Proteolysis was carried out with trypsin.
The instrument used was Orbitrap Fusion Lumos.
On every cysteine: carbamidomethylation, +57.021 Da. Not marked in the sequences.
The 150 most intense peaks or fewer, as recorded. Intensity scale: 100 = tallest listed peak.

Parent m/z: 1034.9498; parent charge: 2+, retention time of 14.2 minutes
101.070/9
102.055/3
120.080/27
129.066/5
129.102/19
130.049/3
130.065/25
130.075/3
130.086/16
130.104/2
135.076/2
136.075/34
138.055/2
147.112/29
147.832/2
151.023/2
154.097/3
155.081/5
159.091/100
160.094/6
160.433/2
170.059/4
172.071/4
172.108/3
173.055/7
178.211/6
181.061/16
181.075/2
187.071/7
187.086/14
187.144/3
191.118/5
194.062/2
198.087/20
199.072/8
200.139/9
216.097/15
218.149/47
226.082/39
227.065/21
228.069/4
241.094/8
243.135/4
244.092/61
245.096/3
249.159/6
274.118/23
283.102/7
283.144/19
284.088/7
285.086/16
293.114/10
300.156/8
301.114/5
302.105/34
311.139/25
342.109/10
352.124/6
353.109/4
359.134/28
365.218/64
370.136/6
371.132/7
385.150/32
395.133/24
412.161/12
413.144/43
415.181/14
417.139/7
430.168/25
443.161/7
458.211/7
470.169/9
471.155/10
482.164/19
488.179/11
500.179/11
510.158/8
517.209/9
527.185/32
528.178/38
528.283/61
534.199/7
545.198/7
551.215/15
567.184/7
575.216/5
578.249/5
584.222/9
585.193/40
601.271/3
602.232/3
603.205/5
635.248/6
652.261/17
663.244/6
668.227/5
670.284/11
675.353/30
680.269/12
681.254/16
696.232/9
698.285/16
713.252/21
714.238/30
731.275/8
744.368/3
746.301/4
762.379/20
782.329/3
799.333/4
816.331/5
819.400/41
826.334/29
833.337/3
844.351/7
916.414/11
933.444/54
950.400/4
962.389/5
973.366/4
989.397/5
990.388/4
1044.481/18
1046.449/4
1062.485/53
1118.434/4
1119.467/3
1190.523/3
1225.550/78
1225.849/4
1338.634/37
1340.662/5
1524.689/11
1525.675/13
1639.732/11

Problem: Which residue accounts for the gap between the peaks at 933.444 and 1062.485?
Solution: The separation is 129.041, consistent with glutamate (E) at residue mass 129.043.

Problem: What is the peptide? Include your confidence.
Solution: QDWDGELYENGSFYFAK
P(correct): 0.99
Other possibilities: none

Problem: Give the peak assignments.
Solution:
ion	m/z
a1	101.070
imm E	102.055
imm F	120.080
y1-H2O	129.102
y1-NH3	130.086
imm Y	136.075
y1	147.112
imm W	159.091
imm W M+1	160.094
int. NG	172.071
int. DG	173.055
int. GE	187.071
y2-H2O	200.139
a2	216.097
y2	218.149
b2-H2O	226.082
b2-NH3	227.065
b2-NH3 M+1	228.069
int. EL	243.135
b2	244.092
b2 M+1	245.096
int. ENG-H2O	283.102
int. FY-CO	283.144
int. YE	293.114
int. GEL	300.156
int. ENG	301.114
int. FY	311.139
int. WDG	359.134
y3	365.218
b3-H2O	412.161
b3-NH3	413.144
int. DGEL	415.181
int. DWD	417.139
b3	430.168
int. WDGE	488.179
b4-H2O	527.185
b4-NH3	528.178
y4	528.283
b4	545.198
b5-NH3	585.193
y5	675.353
b6-H2O	713.252
b6-NH3	714.238
y6-H2O	744.368
y6	762.379
y7	819.400
b7-H2O	826.334
b7	844.351
y8-NH3	916.414
y8	933.444
b8-H2O	989.397
b8-NH3	990.388
y9-H2O	1044.481
y9	1062.485
b9-H2O	1118.434
y10	1225.550
y11	1338.634
y13	1524.689
y14	1639.732

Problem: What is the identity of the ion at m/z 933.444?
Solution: The peak at m/z 933.444 is the ion y8, which here means the last 8 residues (NGSFYFAK), charge 1+.

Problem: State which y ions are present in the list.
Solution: y1, y2, y3, y4, y5, y6, y7, y8, y9, y10, y11, y13 and y14.

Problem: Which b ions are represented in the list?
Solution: b2, b3, b4 and b7.